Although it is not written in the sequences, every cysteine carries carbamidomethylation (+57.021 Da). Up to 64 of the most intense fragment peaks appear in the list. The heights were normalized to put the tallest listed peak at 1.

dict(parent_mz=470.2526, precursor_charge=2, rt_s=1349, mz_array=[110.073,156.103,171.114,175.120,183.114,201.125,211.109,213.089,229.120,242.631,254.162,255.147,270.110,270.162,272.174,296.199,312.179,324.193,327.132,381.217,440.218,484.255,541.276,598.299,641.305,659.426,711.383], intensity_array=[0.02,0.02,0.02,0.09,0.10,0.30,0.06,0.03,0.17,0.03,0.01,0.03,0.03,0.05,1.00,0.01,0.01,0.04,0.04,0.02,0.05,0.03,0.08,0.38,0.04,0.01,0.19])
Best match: EVIGGPDPR
Chance of being right: 0.99
Mods: none
Molecular formula: C40H66N12O14
Monoisotopic mass: 938.4821 Da
Precursor mass error: +9.0 ppm
From protein: Perilipin-5 (PLIN5, Q00G26)
Organism: Homo sapiens
Order taken from the database: E1-V2, P6-D7
Identified fragments:
mz,ion
175.120,y1
272.174,y2
484.255,y4
242.631,y4++
541.276,y5
598.299,y6
711.383,y7
229.120,b2
254.162,y2-H2O
255.147,y2-NH3
211.109,b2-H2O
324.193,b3-H2O
381.217,b4-H2O
201.125,a2
171.114,int. IG
213.089,int. PD
270.110,int. GPD
327.132,int. GGPD

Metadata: This one is from Homo sapiens. Acquired with HCD fragmentation.